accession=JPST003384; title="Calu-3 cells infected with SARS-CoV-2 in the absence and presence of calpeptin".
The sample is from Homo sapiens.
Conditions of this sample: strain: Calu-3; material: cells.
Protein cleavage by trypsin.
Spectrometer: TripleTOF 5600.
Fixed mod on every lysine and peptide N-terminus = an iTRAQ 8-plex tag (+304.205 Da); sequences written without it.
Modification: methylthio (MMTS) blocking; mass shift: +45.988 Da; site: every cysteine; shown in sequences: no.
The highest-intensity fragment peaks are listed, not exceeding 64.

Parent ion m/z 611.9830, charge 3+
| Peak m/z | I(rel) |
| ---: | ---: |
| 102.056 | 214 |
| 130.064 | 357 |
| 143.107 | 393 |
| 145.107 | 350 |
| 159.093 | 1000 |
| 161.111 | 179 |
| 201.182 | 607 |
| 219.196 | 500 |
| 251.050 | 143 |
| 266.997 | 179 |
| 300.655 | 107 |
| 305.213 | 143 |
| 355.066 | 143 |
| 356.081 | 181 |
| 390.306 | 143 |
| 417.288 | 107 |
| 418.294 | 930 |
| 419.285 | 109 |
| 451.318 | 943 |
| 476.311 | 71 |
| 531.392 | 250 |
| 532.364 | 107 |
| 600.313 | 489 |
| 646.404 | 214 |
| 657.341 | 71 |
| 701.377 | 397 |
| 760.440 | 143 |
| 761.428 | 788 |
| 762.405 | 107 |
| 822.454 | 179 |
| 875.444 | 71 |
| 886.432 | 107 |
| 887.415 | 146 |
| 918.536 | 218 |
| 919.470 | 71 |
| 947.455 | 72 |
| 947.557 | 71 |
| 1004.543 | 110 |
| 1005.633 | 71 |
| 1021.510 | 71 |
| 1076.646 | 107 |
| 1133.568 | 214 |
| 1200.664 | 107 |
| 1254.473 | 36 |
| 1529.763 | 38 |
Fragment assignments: 102.056 imm. E, 159.093 imm. W, 251.050 TC internal, 300.655 y2++, 305.213 whole tag, 390.306 a1, 418.294 b1, 451.318 y1, 600.313 y2, 646.404 b3, 761.428 b4, 887.415 y5, 1004.543 b6, 1133.568 b7
Candidate sequences:
- ILDDWGETCK | 99%
PTMs: only the fixed ones
Theoretical neutral mass: 1832.9262 Da
Intensity explained: 51%
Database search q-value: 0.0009
Protein match: Mesencephalic astrocyte-derived neurotrophic factor (MANF, P55145)
Location: 143-152
Organism: Homo sapiens
Neutral mass: 1832.927 Da
Residues the ladder does not order: L2-D3